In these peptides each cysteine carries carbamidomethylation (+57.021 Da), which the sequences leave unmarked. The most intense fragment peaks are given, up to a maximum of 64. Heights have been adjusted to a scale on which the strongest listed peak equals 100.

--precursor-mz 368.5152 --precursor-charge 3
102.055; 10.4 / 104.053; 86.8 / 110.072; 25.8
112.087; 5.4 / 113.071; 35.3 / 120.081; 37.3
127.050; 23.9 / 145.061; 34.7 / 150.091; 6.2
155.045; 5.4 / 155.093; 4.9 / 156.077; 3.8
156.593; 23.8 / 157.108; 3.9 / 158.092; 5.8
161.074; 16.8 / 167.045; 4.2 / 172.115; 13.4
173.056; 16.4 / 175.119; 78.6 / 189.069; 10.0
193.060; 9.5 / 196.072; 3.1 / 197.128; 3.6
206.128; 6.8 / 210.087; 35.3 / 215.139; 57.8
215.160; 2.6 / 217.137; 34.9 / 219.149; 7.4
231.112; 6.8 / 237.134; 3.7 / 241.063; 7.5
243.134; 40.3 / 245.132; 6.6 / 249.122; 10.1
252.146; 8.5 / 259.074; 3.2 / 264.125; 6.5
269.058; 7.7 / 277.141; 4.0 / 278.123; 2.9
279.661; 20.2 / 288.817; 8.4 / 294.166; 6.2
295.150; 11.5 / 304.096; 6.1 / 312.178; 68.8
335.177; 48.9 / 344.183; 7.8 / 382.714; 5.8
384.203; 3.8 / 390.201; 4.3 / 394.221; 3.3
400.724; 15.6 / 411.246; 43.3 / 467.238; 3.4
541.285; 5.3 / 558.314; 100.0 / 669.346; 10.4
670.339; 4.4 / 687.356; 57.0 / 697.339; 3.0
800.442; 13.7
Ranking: {"DGMLEFVHR": "very high"}
PTMs: none | Molecular formula: C48H74N14O14S | Error: +0.7 ppm | Share of listed intensity explained: 80% | Backbone bonds with an ion: 7 of 8 | Organism: Salmo salar | Observed mass: 1102.524 Da | Order not shown by the fragments: D1-G2
Assignments:
imm E	102.055
imm M	104.053
imm H	110.072
imm R-NH3	112.087
imm F	120.081
a2	145.061
b2-H2O	155.045
y2²⁺	156.593
y1-H2O	157.108
y1-NH3	158.092
GM-CO internal	161.074
b2	173.056
y1	175.119
GM internal	189.069
y3²⁺	206.128
LE-CO internal	215.139
ML-CO internal	217.137
VH internal	237.134
LE internal	243.134
ML internal	245.132
y4²⁺	279.661
y2-H2O	294.166
y2-NH3	295.150
b3	304.096
y2	312.178
y5-H2O²⁺	335.177
y5²⁺	344.183
FVH internal	384.203
LEF internal	390.201
y3-NH3	394.221
y6²⁺	400.724
y3	411.246
y4-NH3	541.285
y4	558.314
y5-H2O	669.346
y5	687.356
y6	800.442

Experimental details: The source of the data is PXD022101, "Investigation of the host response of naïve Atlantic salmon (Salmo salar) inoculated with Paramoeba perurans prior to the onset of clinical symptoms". This sample is of Salmo salar origin. Sample conditions: material: blood serum. Enzyme used for proteolysis: trypsin. Acquired on Q Exactive with HCD.